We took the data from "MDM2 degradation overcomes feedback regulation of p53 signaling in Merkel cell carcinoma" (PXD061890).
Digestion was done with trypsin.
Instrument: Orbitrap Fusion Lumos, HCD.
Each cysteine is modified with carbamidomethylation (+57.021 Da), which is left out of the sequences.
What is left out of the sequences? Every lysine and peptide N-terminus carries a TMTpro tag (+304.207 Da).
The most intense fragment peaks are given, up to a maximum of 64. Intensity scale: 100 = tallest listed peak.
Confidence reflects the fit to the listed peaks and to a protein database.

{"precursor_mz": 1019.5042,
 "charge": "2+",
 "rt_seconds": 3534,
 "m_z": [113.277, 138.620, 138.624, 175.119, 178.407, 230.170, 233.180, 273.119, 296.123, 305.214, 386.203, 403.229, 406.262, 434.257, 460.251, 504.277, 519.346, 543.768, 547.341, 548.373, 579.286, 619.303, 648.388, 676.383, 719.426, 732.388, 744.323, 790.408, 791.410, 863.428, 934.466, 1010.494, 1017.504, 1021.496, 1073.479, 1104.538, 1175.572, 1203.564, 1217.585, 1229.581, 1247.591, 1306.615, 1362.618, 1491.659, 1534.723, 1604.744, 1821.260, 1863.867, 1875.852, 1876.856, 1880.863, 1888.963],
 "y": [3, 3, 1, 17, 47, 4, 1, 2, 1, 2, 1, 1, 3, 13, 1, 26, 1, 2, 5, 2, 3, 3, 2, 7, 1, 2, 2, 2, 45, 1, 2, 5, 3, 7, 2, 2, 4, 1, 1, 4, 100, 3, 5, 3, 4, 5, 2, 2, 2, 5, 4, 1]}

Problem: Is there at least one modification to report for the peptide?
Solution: Nope.

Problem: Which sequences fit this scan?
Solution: ELEDPESAMLDTLDR 99%

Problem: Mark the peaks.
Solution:
mz,ion
1247.591,y11
791.410,b4
504.277,y4
175.119,y1
434.257,b1
676.383,b3
1021.496,y9
1604.744,y14
1362.618,y12
547.341,b2
1010.494,prec-H2O²⁺
1534.723,b11
1229.581,y11-H2O
1175.572,b8
1017.504,b6
1306.615,b9
619.303,y5
1491.659,y13
406.262,a1
934.466,y8
273.119,y2-NH3
305.214,tag ion
1863.867,b14
648.388,a3
732.388,y6
1104.538,b7
519.346,a2
863.428,y7
403.229,y3
386.203,y3-NH3

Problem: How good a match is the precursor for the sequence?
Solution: The calculated value is m/z 1019.5021, and the resulting error is +2.0 ppm.

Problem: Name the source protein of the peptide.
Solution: Spermatogenesis-associated serine-rich protein 2 (SPATS2, Q86XZ4), residues 160 to 174.

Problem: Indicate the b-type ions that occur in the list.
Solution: b1, b2, b3, b4, b6, b7, b8, b9, b11 and b14.

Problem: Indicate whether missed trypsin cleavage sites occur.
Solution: Missed cleavages: none.